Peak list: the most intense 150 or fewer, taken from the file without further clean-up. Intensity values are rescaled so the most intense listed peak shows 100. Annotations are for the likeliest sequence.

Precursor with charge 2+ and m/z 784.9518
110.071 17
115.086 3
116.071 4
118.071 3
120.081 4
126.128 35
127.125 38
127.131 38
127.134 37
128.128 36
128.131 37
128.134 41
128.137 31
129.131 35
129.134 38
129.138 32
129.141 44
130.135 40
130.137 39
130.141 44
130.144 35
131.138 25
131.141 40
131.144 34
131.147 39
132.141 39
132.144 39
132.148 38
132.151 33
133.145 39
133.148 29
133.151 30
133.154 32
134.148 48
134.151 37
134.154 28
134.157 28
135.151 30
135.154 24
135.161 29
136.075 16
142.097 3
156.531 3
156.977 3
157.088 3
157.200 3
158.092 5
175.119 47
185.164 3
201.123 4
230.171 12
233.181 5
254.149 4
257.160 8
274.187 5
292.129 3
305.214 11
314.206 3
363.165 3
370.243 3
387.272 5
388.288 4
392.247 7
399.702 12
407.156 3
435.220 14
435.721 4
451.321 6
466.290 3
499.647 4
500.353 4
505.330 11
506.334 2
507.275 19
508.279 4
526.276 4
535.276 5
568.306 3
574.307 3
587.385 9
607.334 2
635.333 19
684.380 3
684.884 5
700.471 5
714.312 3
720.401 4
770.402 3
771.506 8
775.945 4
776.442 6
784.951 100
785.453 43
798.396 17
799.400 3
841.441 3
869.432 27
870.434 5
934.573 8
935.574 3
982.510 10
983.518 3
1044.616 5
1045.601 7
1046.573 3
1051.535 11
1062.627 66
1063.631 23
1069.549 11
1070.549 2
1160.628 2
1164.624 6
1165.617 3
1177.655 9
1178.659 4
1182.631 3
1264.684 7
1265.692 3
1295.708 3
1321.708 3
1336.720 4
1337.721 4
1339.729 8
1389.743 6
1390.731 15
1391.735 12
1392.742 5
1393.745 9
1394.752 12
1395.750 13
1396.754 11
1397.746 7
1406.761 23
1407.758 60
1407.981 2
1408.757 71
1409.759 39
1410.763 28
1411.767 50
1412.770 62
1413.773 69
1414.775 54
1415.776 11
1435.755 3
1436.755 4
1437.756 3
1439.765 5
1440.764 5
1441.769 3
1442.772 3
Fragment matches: 175.119 -> y1 +R, 274.187 -> y2 +V, 387.272 -> y3 +I, 500.353 -> y4 +L, 587.385 -> y5 +S, 700.471 -> y6 +I, 771.506 -> y7 +A, 934.573 -> y8 +Y, 1062.627 -> y9 +Q, 1177.655 -> y10 +D, 392.247 -> b1 +[+304.2071]-S, 507.275 -> b2 +D, 635.333 -> b3 +Q, 798.396 -> b4 +Y, 869.432 -> b5 +A, 982.510 -> b6 +I, 1069.549 -> b7 +S, 1182.631 -> b8 +L, 1295.708 -> b9 +I, 158.092 -> y1-NH3, 257.160 -> y2-NH3, 370.243 -> y3-NH3, 1044.616 -> y9-H2O, 1045.601 -> y9-NH3, 1160.628 -> y10-NH3, 1051.535 -> b7-H2O, 1164.624 -> b8-H2O, 607.334 -> a3, 770.402 -> a4, 841.441 -> a5, 775.945 -> p-H2O++, 776.442 -> p-NH3++, 784.951 -> p++, 314.206 -> int. ISL, 363.165 -> int. QYA, 407.156 -> int. DQY, 435.220 -> int. YAIS, 136.075 -> Imm-Y, 305.214 -> whole tag, 126.128 -> tag reporter, 127.125 -> tag reporter, 127.131 -> tag reporter, 127.134 -> tag reporter, 128.128 -> tag reporter, 128.131 -> tag reporter, 128.134 -> tag reporter, 128.137 -> tag reporter, 129.131 -> tag reporter, 129.134 -> tag reporter, 129.138 -> tag reporter, 129.141 -> tag reporter, 130.135 -> tag reporter, 130.137 -> tag reporter, 130.141 -> tag reporter, 130.144 -> tag reporter, 131.138 -> tag reporter, 131.141 -> tag reporter, 131.144 -> tag reporter, 131.147 -> tag reporter, 132.141 -> tag reporter, 132.144 -> tag reporter, 132.148 -> tag reporter, 132.151 -> tag reporter, 133.145 -> tag reporter, 133.148 -> tag reporter, 133.151 -> tag reporter, 133.154 -> tag reporter, 134.148 -> tag reporter, 134.151 -> tag reporter, 134.154 -> tag reporter, 134.157 -> tag reporter, 135.151 -> tag reporter, 135.154 -> tag reporter, 135.161 -> tag reporter, 508.279 -> b2 isotope, 785.453 -> p++ isotope, 799.400 -> b4 isotope, 870.434 -> b5 isotope, 935.574 -> y8 isotope, 983.518 -> b6 isotope, 1063.631 -> y9 isotope, 1070.549 -> b7 isotope, 1178.659 -> y10 isotope
Possible identities:
- [+304.2071]-SDQYAISLIVR | 99%
PTMs: a TMTpro tag on the N-terminus | Chemical formula: C64[13C]7H118N16[15N]2O21 | Precursor error: -0.3 ppm | Protein match: WD repeat and coiled-coil-containing protein (WDCP, Q9H6R7) | Residues: 419-429 | Protein's organism: Homo sapiens | Order taken from the database: none

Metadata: Sample source (organism): Homo sapiens. Sample details: material: cells. Digestion protease: trypsin. Peptides were fragmented with HCD.